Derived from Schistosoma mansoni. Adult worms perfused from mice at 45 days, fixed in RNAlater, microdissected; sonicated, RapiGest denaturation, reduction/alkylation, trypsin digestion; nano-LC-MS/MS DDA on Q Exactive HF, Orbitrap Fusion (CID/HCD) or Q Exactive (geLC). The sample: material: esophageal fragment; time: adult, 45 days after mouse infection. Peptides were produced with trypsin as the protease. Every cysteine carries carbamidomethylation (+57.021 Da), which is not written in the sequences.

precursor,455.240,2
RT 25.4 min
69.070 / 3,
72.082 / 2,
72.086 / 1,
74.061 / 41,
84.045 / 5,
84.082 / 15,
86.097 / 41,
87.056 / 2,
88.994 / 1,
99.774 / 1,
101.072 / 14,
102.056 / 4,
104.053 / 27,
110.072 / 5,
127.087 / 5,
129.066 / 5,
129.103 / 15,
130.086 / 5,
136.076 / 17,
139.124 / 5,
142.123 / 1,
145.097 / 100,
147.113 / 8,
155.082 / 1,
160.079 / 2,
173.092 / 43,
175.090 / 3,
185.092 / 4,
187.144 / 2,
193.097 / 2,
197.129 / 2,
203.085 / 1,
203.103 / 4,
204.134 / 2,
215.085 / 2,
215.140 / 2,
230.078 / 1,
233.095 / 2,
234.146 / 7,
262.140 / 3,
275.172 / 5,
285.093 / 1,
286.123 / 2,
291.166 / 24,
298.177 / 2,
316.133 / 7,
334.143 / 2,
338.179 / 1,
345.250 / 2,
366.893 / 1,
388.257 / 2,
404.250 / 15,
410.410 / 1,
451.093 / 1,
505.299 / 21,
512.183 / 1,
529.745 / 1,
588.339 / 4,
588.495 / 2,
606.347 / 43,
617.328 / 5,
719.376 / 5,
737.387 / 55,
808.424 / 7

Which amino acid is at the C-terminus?
Lysine, written K.

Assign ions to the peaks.
74.061 [a1], 84.082 [imm K-NH3], 86.097 [imm L/I], 104.053 [imm M], 129.103 [y1-H2O], 130.086 [y1-NH3], 145.097 [a2], 147.113 [y1], 155.082 [b2-H2O], 173.092 [b2], 175.090 [int AM-CO], 185.092 [int TT-H2O], 187.144 [int TL-CO], 197.129 [int TL-H2O], 203.085 [int AM], 203.103 [int TT], 215.085 [int MT-H2O], 215.140 [int TL], 233.095 [int MT], 234.146 [y2], 286.123 [b3-H2O], 291.166 [y3], 316.133 [int MTT-H2O], 334.143 [int MTT], 404.250 [y4], 505.299 [y5], 588.339 [y6-H2O], 606.347 [y6], 719.376 [y7-H2O], 737.387 [y7], 808.424 [y8]

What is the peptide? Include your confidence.
1. TAMTTLGSK (confidence 0.99)

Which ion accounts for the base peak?
The signal at m/z 145.097 corresponds to a2, namely the first 2 residues (TA), charge 1+, minus CO.

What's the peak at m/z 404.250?
m/z 404.250 is labelled y4, which refers to the last 4 residues (LGSK), charge 1+.

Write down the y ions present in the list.
y1, y2, y3, y4, y5, y6, y7 and y8.